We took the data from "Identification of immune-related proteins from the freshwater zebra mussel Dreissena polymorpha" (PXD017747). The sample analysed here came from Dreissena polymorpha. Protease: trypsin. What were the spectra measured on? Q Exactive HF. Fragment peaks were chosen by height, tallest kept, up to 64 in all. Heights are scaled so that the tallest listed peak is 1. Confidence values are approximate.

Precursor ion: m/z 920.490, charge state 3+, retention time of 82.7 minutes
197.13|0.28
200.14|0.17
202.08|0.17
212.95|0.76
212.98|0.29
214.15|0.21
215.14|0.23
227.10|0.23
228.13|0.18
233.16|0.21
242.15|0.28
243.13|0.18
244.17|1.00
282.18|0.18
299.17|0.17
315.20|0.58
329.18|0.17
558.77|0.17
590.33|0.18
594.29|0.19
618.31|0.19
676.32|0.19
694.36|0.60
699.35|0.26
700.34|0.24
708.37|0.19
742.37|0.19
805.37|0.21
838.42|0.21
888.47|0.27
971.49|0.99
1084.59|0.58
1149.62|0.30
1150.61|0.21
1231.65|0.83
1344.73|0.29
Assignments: b2 at 200.14, NS internal at 202.08, EL-CO internal at 215.14, EL internal at 243.13, y2 at 244.17, PAI internal at 282.18, y3 at 315.20, AEK internal at 329.18, b10-H2O 2+ at 558.77, b6 at 676.32, b13-H2O 2+ at 699.35, b13 2+ at 708.37, b7 at 805.37, y9 at 971.49, y10 at 1084.59, y11 at 1231.65, y12 at 1344.73
Proposed sequence: KAFEEAEKNSPAIIFIDELDAIAPK
How sure: 0.90
Modifications: none
Elemental formula: C126H199N29O40
Calculated monoisotopic mass: 2758.4429 Da
Backbone bonds with an ion: 9 of 24
Protein match: ATPase AAA-type core domain-containing protein (DPMN_084468, A0A9D4BJE8)
Residues: 14-38
Protein's organism: Dreissena polymorpha
Measured neutral mass: 2758.448 Da
Order not shown by the fragments: K1-A2, F3-A6, K8-I13, D17-I22, P24-K25